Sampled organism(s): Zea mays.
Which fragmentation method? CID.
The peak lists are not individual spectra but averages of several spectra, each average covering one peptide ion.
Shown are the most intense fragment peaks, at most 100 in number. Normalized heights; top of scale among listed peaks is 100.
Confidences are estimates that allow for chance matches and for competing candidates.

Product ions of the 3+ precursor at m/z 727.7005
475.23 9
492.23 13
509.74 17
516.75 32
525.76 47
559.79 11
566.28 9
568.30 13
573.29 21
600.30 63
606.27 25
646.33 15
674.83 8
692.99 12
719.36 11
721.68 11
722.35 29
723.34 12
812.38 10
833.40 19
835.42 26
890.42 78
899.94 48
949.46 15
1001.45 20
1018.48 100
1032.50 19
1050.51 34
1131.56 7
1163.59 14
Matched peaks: {"y3": 492.23, "y4": 606.27, "y5": 719.36, "y6": 833.40, "y7": 890.42, "y8": 1018.48, "y8++": 509.74, "y9": 1131.56, "y9++": 566.28, "b8": 835.42, "b9": 949.46, "b9++": 475.23, "b10": 1050.51, "b10++": 525.76, "b11": 1163.59, "b12++": 646.33, "b13++": 674.83, "y8-NH3": 1001.45, "b10-H2O": 1032.50, "b10-H2O++": 516.75, "b11-H2O++": 573.29, "b14-NH3++": 723.34, "precursor-H2O+++": 721.68}
Sequence: LLGHN[+0.9840]GEINTIQGNLNWMR - 99%
Mods: deamidation on N5
Elemental formula: C94H149N29O29S
Calculated monoisotopic mass: 2180.0797 Da
Explained intensity: 75%